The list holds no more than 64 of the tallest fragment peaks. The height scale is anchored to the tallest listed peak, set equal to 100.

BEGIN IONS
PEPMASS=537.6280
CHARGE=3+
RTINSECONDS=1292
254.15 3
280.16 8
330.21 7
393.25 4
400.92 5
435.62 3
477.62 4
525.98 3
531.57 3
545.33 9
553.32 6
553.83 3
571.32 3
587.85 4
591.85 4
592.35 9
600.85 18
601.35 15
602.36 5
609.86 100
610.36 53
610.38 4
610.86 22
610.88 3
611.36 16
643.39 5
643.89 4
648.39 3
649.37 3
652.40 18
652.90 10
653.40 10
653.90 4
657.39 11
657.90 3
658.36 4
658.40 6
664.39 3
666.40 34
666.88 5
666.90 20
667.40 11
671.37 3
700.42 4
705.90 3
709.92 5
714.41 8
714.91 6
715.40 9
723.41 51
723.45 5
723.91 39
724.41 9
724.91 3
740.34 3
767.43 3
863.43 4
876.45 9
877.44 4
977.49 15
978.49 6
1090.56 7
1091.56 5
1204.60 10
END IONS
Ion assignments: 280.16 is y2; 393.25 is y3; 545.33 is b10²⁺; 609.86 is b11²⁺; 666.40 is b12²⁺; 723.41 is b13²⁺; 600.85 is b11-H2O²⁺; 657.39 is b12-H2O²⁺
Likeliest peptide: IKTSTTVRTTEINF
Match confidence: 90%
Modifications: none
Formula: C70H119N19O24
Calculated monoisotopic mass: 1609.8675 Da
Mass error: -3.3 ppm
Share of listed intensity explained: 34%
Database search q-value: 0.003
Precursor neutral mass: 1609.862 Da
Order taken from the database: I1-T10

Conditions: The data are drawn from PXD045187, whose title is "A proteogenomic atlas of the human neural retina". Taxonomy: Homo sapiens. Sample details: material: neural retina; clinical group: healthy (no visual impairment). The proteins underwent chymotrypsin digestion. Data were collected on timsTOF Pro 2. The fragment scans are low resolution (about ±0.5 m/z).